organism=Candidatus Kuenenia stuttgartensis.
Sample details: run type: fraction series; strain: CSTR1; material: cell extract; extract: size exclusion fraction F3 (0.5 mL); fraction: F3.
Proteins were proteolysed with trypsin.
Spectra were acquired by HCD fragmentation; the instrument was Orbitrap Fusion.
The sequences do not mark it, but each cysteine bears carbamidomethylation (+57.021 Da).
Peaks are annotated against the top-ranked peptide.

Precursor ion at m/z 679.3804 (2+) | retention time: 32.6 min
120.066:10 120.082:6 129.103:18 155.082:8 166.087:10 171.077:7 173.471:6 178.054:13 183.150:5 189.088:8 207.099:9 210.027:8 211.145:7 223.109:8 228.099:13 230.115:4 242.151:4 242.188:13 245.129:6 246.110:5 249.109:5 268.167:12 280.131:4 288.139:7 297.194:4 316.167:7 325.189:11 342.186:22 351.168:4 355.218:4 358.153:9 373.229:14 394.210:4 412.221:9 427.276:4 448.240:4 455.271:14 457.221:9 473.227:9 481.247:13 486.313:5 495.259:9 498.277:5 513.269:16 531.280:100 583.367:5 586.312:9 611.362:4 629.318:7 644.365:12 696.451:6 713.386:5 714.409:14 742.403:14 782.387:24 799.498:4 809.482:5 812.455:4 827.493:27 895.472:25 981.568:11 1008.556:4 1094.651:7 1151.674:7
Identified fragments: 120.07 [y1]; 207.10 [y2]; 531.28 [y6]; 644.37 [y7]; 242.19 [b2]; 373.23 [b3]; 583.37 [b5]; 714.41 [b6]; 827.49 [b7]; 981.57 [b9]; 1094.65 [b10]; 1151.67 [b11]; 189.09 [y2-H2O]; 246.11 [y3-H2O]; 513.27 [y6-H2O]; 355.22 [b3-H2O]; 809.48 [b7-H2O]; 799.50 [a7]; 268.17 [IPG internal]; 325.19 [PGLG internal]; 342.19 [MPI internal]; 412.22 [PGLGS internal]; 455.27 [PIMI internal]; 473.23 [MPIM internal]
Rank 1: LKMPIMIPGLGST [firm, 99%]
PTMs: none; Mass error: -3.4 ppm; Explained intensity: 52%; Backbone bonds with an ion: 9 of 12; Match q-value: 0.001; Organism: Kuenenia stuttgartiensis; Observed mass: 1356.746 Da; Cleavage: one end was not made by the enzyme; Stretches of unproven order: L1-K2, P4-I5, P8-G9